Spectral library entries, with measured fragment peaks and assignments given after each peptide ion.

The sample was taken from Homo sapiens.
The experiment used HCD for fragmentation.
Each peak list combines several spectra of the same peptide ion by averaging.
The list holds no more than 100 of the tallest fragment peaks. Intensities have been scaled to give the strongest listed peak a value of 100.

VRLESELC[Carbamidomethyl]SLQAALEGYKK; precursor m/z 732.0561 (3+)
```
101.071, 10.3% imm. Q
129.102, 17.6% y1-H2O+
130.087, 4.4% y1-NH3+
131.118, 4.8%
133.043, 30.2% imm. C(cam)
136.076, 6.9% imm. Y
147.113, 11.5% y1+
157.061, 4.0%
173.129, 10.4% SL-CO internal
175.119, 4.1%
179.049, 5.1%
201.123, 9.6% SL internal
215.139, 8.7% LE-CO internal
242.150, 8.9% LQ internal
243.134, 21.7% LE internal
248.070, 6.0% C[Carbamidomethyl]S internal
256.177, 3.4% b2+
262.086, 3.2%
266.080, 5.7%
270.146, 4.0%
275.208, 12.4% y2+
292.166, 4.5% YK internal
329.183, 4.6% SLQ internal
343.144, 4.6% LC[Carbamidomethyl]S-H2O internal
356.218, 4.5%
357.693, 6.1% b6++
361.154, 4.6% LC[Carbamidomethyl]S internal
400.241, 4.2%
405.234, 3.5% b7-H2O++
414.235, 19.4% b7++
422.748, 3.7%
438.271, 6.0% y3+
440.251, 8.8% y8++
448.746, 10.1%
483.256, 19.4%
485.262, 4.9%
489.210, 3.9% C[Carbamidomethyl]SLQ internal
490.274, 3.4%
492.262, 14.4%
494.251, 8.9% b8++
495.296, 28.6% y4+
495.768, 21.2% y9-NH3++
496.261, 4.6% y9-NH3++ M+1
498.304, 11.7% b4+
504.280, 6.6% y9++
506.260, 3.5%
528.761, 10.5% b9-H2O++
537.767, 11.6% b9++
539.306, 4.1%
554.797, 3.5%
560.821, 6.8% y10++
571.305, 3.5%
580.311, 5.1%
585.296, 9.5%
585.807, 4.3%
594.310, 4.2% b10++
602.825, 3.7%
604.341, 5.1% y11++
606.330, 3.9% y5-H2O+
611.340, 10.3%
624.336, 28.5% y5+
658.338, 6.7% b11++
667.364, 4.6%
675.856, 4.0%
684.356, 6.6% y12++
684.854, 8.2% b12-H2O++
693.856, 19.4% b12++
714.379, 78.6% b6+
726.052, 4.2% precursor-H2O+++
726.386, 10.0% precursor-NH3+++
737.420, 33.9% y6+
738.412, 20.3% y6+ M+1
783.396, 4.1%
799.469, 6.1% a7+
808.457, 67.7% y7+
827.463, 74.1% b7+
861.489, 3.7% y8-H2O+
866.460, 12.4%
870.431, 4.3% b16-NH3++
879.495, 100.0% y8+
896.483, 14.6%
935.373, 8.5%
959.499, 4.0% a8+
979.546, 8.6%
987.494, 27.7% b8+
989.545, 7.4% y9-H2O+
990.528, 36.0% y9-NH3+
1007.554, 60.9% y9+
1046.531, 7.2% a9+
1056.515, 34.8% b9-H2O+
1074.526, 52.2% b9+
1108.586, 6.7%
1120.636, 14.0% y10+
1159.616, 9.0% a10+
1187.611, 24.7% b10+
1190.638, 5.6% y11-NH3+
1207.671, 17.2% y11+
1221.672, 4.2%
1315.671, 5.5% b11+
1367.704, 4.5% y12+
```
Conf.: almost certain

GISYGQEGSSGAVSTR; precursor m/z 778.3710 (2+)
```
101.071, 3.2% imm. Q
107.049, 1.9%
112.087, 1.8% imm. R-NH3
130.086, 2.3%
133.043, 8.4%
136.076, 25.6% imm. Y
137.060, 1.8%
143.113, 1.9%
143.118, 37.5% a2+
169.061, 2.3%
171.113, 18.3% b2+
175.120, 10.9% y1+
178.065, 2.5%
178.240, 7.6%
179.049, 2.7%
186.088, 8.1% GQ internal
213.124, 1.9%
223.108, 31.4% SY-CO internal
238.119, 1.8%
240.135, 16.6% b3-H2O+
251.103, 16.0% SY internal
258.092, 2.2%
258.109, 3.2% QE internal
258.146, 27.6% b3+
276.167, 7.3% y2+
298.104, 2.1%
300.114, 3.2%
308.126, 3.6% SYG internal
314.111, 1.9%
315.130, 7.6% GQE internal
315.168, 1.9% SGAV internal
321.070, 2.0%
321.156, 2.0%
325.151, 6.2%
329.129, 1.7%
335.151, 2.2%
349.151, 8.0% YGQ internal
355.125, 1.9%
358.178, 2.1%
363.200, 38.0% y3+
375.204, 2.7%
393.214, 6.0%
401.145, 1.8%
403.199, 8.0% b4-H2O+
415.197, 2.0%
436.185, 2.9% SYGQ internal
458.170, 2.1%
462.269, 13.0% y4+
475.193, 1.9%
530.188, 1.9%
530.756, 5.8% y11-H2O++
531.257, 7.3% y11-H2O++ M+1
533.305, 5.8% y5+
542.403, 2.2%
550.750, 5.6%
559.762, 5.8% y12-NH3++
561.086, 3.0%
561.269, 3.4%
565.227, 2.5%
576.364, 1.8%
578.295, 2.1%
578.982, 2.2%
580.487, 2.1%
582.212, 2.3%
583.841, 2.3%
590.329, 22.6% y6+
591.250, 2.2%
599.149, 2.3%
604.537, 2.4%
606.805, 2.5%
634.350, 2.1%
641.299, 2.5%
641.366, 1.9%
647.805, 2.0%
650.307, 2.3%
652.811, 3.2%
677.360, 27.7% y7+
693.281, 2.7%
693.812, 2.2%
717.325, 2.5% b7-H2O+
721.934, 2.2%
735.332, 3.5% b7+
739.257, 2.2%
764.392, 23.9% y8+
780.233, 2.9%
780.313, 38.0%
780.386, 5.5%
803.406, 3.3% y9-H2O+
821.414, 100.0% y9+
932.449, 6.6% y10-H2O+
950.456, 66.1% y10+
1060.504, 2.0% y11-H2O+
1061.498, 5.6% y11-NH3+
1069.408, 3.0%
1078.516, 15.9% y11+
1118.515, 6.6% y12-NH3+
1135.537, 57.4% y12+
1298.599, 7.2% y13+
1385.639, 6.7% y14+
1386.639, 8.1% y14+ M+1
```
Conf.: almost certain

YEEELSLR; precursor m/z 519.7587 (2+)
```
101.071, 1.7%
102.055, 1.9% imm. E
110.071, 1.9%
119.049, 2.2%
120.081, 5.1%
129.102, 2.8%
130.086, 1.5%
136.076, 100.0% imm. Y
143.118, 3.6%
147.044, 10.8%
147.113, 2.4%
149.045, 3.4%
158.092, 2.3% y1-NH3+
164.071, 1.7%
171.113, 1.4%
175.119, 13.2% y1+
181.061, 3.2%
181.097, 41.1%
185.092, 1.2%
201.123, 1.9% LS internal
202.086, 2.3%
213.123, 2.3%
215.139, 1.2% EL-CO internal
241.082, 2.0%
243.134, 1.5% EL internal
258.076, 3.9%
258.145, 1.5%
264.134, 2.1%
271.176, 2.7% y2-NH3+
275.103, 12.2% b2-H2O+
281.051, 5.4%
288.203, 4.3% y2+
292.129, 21.1%
299.062, 9.4%
300.061, 2.0%
324.119, 1.8%
344.977, 2.0%
354.165, 1.8% EEL-H2O internal
358.140, 1.2%
358.208, 2.4% y3-NH3+
359.029, 1.1%
372.177, 1.1% EEL internal
375.166, 1.7%
375.235, 15.3% y3+
412.672, 1.3%
415.037, 2.6%
421.173, 3.0%
423.189, 2.1%
428.730, 11.6%
433.186, 1.3%
436.229, 1.4%
441.182, 1.4%
451.210, 2.2%
455.181, 1.4%
456.188, 2.9%
461.179, 2.0%
470.187, 2.4%
479.237, 2.8%
488.319, 22.0% y4+
490.220, 1.1%
490.716, 4.4%
496.715, 2.0%
497.741, 1.2%
498.731, 1.6%
501.749, 1.4%
502.246, 2.6%
504.211, 1.2%
505.722, 5.3%
510.754, 2.8% precursor-H2O++
511.250, 2.8% precursor-NH3++
523.238, 1.6%
536.274, 1.2%
596.262, 3.2%
596.772, 1.3%
599.349, 2.3% y5-H2O+
617.362, 13.9% y5+
625.279, 1.8%
653.792, 1.5%
667.338, 1.3%
695.327, 1.5%
700.399, 14.2%
709.307, 2.1%
710.382, 1.1%
728.394, 39.5% y6-H2O+
746.405, 70.1% y6+
764.346, 4.2%
779.356, 1.5%
780.352, 1.7%
782.360, 1.9%
796.380, 2.3%
797.368, 2.6%
798.360, 2.5%
811.433, 2.3%
828.457, 2.8%
856.452, 2.0%
857.437, 32.9% y7-H2O+
864.410, 1.3%
874.464, 18.0%
892.403, 1.5%
901.408, 1.1%
```
Conf.: almost certain

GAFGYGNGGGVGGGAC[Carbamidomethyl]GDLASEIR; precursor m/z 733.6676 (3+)
```
101.071, 4.9% a2+
116.017, 3.2%
118.032, 2.3%
120.081, 37.2% imm. F
127.050, 4.1%
129.102, 4.9% GV-CO internal
133.043, 36.2% imm. C(cam)
136.076, 21.6% imm. Y
157.097, 3.8% GV internal
158.092, 3.9% y1-NH3+
171.113, 3.2%
172.072, 5.8% GN internal
173.129, 2.3%
175.119, 26.2% y1+
178.053, 6.2%
178.065, 3.7%
179.049, 7.2%
185.093, 3.7%
187.145, 2.3%
198.088, 3.4%
201.124, 5.5% DL-CO internal
210.026, 23.4%
215.115, 4.9%
215.139, 3.6%
218.059, 4.7% C[Carbamidomethyl]G internal
229.119, 3.6% DL internal
231.113, 5.3%
243.109, 5.6% GGGA internal
247.108, 4.0%
260.136, 4.0%
276.135, 6.0% b3+
288.204, 32.1% y2+
289.097, 4.3% GAC[Carbamidomethyl] internal
305.161, 2.1% a4+
333.087, 24.7% C[Carbamidomethyl]GD internal
333.157, 8.6% b4+
339.079, 2.3%
349.152, 4.0%
394.179, 2.3%
397.182, 2.4%
403.140, 4.4%
414.212, 4.2%
417.247, 10.6% y3+
424.195, 3.6%
425.181, 4.8% FGYG internal
439.184, 4.9%
442.206, 3.8%
446.172, 4.4% C[Carbamidomethyl]GDL internal
451.198, 4.2%
454.207, 2.2%
460.188, 6.0%
468.225, 14.8% a5+
474.204, 4.2%
496.219, 6.9% b5+
501.738, 4.4% y9-H2O++
504.279, 56.2% y4+
510.744, 17.0% y9++
539.226, 2.3%
553.240, 2.2% b6+
575.192, 9.6%
575.316, 87.5% y5+
649.272, 4.8% b7-H2O+
667.282, 2.1% b7+
688.400, 48.5% y6+
735.331, 4.7%
735.409, 5.0%
760.362, 4.0%
803.428, 29.2% y7+
820.338, 5.4% b10-H2O+
821.327, 7.2% b10-NH3+
821.411, 3.1%
835.373, 4.7%
838.347, 2.3% b10+
842.439, 4.3% y8-H2O+
845.327, 3.8%
845.895, 2.3%
860.449, 100.0% y8+
870.912, 3.0%
919.405, 7.8% b11-H2O+
920.395, 7.1% b11-NH3+
937.416, 5.4% b11+
964.417, 3.2%
976.427, 2.1% b12-H2O+
977.424, 4.1%
992.503, 3.8%
1002.468, 4.7% y9-H2O+
1016.406, 4.7%
1020.479, 53.4% y9+
1034.448, 2.2%
1036.503, 2.1%
1090.473, 5.1% b14-H2O+
1091.485, 7.0%
1108.480, 4.4% b14+
1109.485, 5.3% b14+ M+1
1148.538, 5.6% y11+
1161.511, 3.9% b15-H2O+
1162.505, 4.0% b15-H2O+ M+1
1179.521, 5.5% b15+
1205.559, 4.8% y12+
1262.584, 15.2% y13+
```
Conf.: almost certain

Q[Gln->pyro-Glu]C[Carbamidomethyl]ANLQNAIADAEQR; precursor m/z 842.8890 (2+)
```
101.071, 2.5% imm. Q
120.081, 4.0%
129.066, 4.2%
129.102, 2.5%
136.076, 3.5%
158.093, 2.9% y1-NH3+
175.120, 14.0% y1+
181.061, 1.5%
186.088, 5.5% AN internal
197.129, 1.3%
200.140, 6.2% NL-CO internal
224.104, 5.8%
228.135, 4.5% NL internal
229.119, 2.4%
242.151, 6.6% LQ internal
243.110, 2.4% QN internal
244.076, 8.9% a2+
252.099, 4.2%
254.150, 3.2%
259.093, 1.1%
272.071, 47.8% b2+
286.152, 4.6% y2-NH3+
288.205, 1.1%
297.120, 1.4%
299.173, 5.9% ANL internal
300.156, 1.1% IAD internal
303.178, 28.6% y2+
314.147, 6.1% QNA internal
316.114, 1.1% DAE internal
343.108, 30.5% b3+
356.194, 5.2% NLQ internal
365.184, 1.2%
371.194, 1.5% AIAD internal
382.210, 1.4%
392.194, 1.3%
409.220, 1.1%
410.205, 10.3%
412.130, 20.0%
427.233, 5.6% ANLQ internal
429.156, 17.8% a4+
432.221, 14.4% y3+
439.139, 1.4% b4-H2O+
457.151, 53.1% b4+
459.145, 1.1%
503.259, 49.2% y4+
507.221, 1.2%
524.245, 2.9%
525.215, 5.4%
541.274, 3.9%
542.239, 5.6% a5+
549.273, 2.6% y10-H2O++
552.225, 2.5% b5-H2O+
557.258, 3.6%
570.236, 90.0% b5+
587.265, 2.2%
600.275, 1.3% y5-H2O+
601.261, 1.4% y5-NH3+
612.313, 1.4%
618.286, 34.8% y5+
642.347, 2.5%
670.344, 3.8%
671.314, 3.7% y6-H2O+
672.302, 3.0% y6-NH3+
681.268, 10.2% b6-NH3+
689.324, 100.0% y6+
690.388, 1.4%
697.317, 1.4%
698.295, 4.3% b6+
699.304, 6.2%
746.401, 3.8%
778.289, 2.8%
785.393, 2.5%
795.311, 7.1% b7-NH3+
802.408, 50.9% y7+
812.328, 7.5%
825.373, 1.3%
849.323, 2.6%
866.350, 13.8% b8-NH3+
873.349, 1.1%
873.446, 43.3% y8+
883.375, 53.2% b8+
916.508, 14.9%
934.416, 1.1%
952.448, 1.5%
969.482, 2.7% y9-H2O+
970.461, 11.3% y9-NH3+
979.437, 1.1% b9-NH3+
987.489, 75.0% y9+
1015.575, 14.5%
1081.504, 2.7%
1097.548, 4.8%
1098.523, 17.8% y10-NH3+
1115.547, 45.0% y10+
1125.540, 2.3%
1126.518, 5.9%
1128.662, 1.3%
1185.687, 5.7%
1211.606, 1.3% y11-NH3+
1228.630, 9.8% y11+
1314.721, 1.5%
```
Conf.: almost certain

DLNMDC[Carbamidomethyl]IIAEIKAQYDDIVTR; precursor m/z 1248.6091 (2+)
```
129.102, 7.1%
175.120, 28.8% y1+
201.124, 41.1% a2+
218.096, 3.4% NM-CO internal
228.134, 8.4% LN internal
229.119, 33.4% b2+
246.091, 22.0% NM internal
246.128, 9.2% C[Carbamidomethyl]I-CO internal
259.141, 8.6% y2-NH3+
274.122, 11.1% C[Carbamidomethyl]I internal
276.065, 13.3% DC[Carbamidomethyl] internal
276.167, 19.2% y2+
298.141, 9.4%
314.172, 10.7% IAE internal
316.096, 3.6%
325.151, 6.5% b3-H2O+
343.162, 82.4% b3+
361.118, 27.9% NMD internal
375.236, 22.8% y3+
387.206, 9.9% C[Carbamidomethyl]II internal
389.149, 16.2% DC[Carbamidomethyl]I internal
398.204, 7.7%
407.106, 11.1% MDC[Carbamidomethyl] internal
411.224, 12.1%
427.256, 6.8% IIAE internal
429.180, 3.9%
430.140, 9.9%
432.256, 3.6%
457.175, 10.7% b4-NH3+
474.203, 38.3% b4+
488.320, 94.3% y4+
502.234, 9.9% DC[Carbamidomethyl]II internal
520.190, 8.1% MDC[Carbamidomethyl]I internal
521.149, 9.2% NMDC[Carbamidomethyl] internal
526.196, 12.8%
543.224, 10.7%
571.218, 8.0% b5-H2O+
572.201, 14.0% b5-NH3+
587.286, 7.4%
589.229, 39.1% b5+
603.347, 76.4% y5+
606.254, 9.1%
617.208, 3.6%
634.232, 9.7%
635.228, 9.0%
639.284, 7.1%
641.227, 13.4%
657.299, 7.6%
658.250, 19.3%
661.861, 7.1%
667.277, 3.2%
702.308, 7.7%
714.223, 3.2%
718.375, 19.3% y6+
730.291, 6.9%
731.243, 3.6%
732.235, 25.3% b6-NH3+
743.342, 3.8%
747.319, 9.0%
749.259, 60.9% b6+
753.326, 7.0%
754.309, 17.1%
771.334, 19.5%
817.323, 6.8%
818.446, 6.6%
845.319, 24.2% b7-NH3+
862.343, 35.6% b7+
874.492, 3.3% y15++
881.437, 38.4% y7+
954.498, 10.5% y16++
955.001, 24.7%
958.407, 7.0% b8-NH3+
975.431, 12.4% b8+
991.485, 3.5% y8-H2O+
992.476, 9.4% y8-NH3+
1009.498, 39.4% y8+
1012.520, 11.6%
1024.469, 8.1%
1046.466, 8.3% b9+
1078.036, 6.6%
1080.533, 100.0% y9+
1102.590, 6.0%
1135.057, 8.5%
1175.502, 7.3% b10+
1176.514, 8.4% b10+ M+1
1191.600, 10.7% y10-NH3+
1208.629, 71.1% y10+
1209.631, 71.7% y10+ M+1
1240.098, 8.9% precursor-NH3++
1240.607, 16.8% precursor-NH3++ M+1
1321.714, 43.7% y11+
1337.717, 3.8%
1433.751, 3.7%
1450.752, 24.0% y12+
1451.759, 32.6% y12+ M+1
1521.795, 42.5% y13+
1522.792, 54.0% y13+ M+1
1524.776, 3.9%
1634.880, 18.8% y14+
1635.877, 25.8% y14+ M+1
```
Conf.: almost certain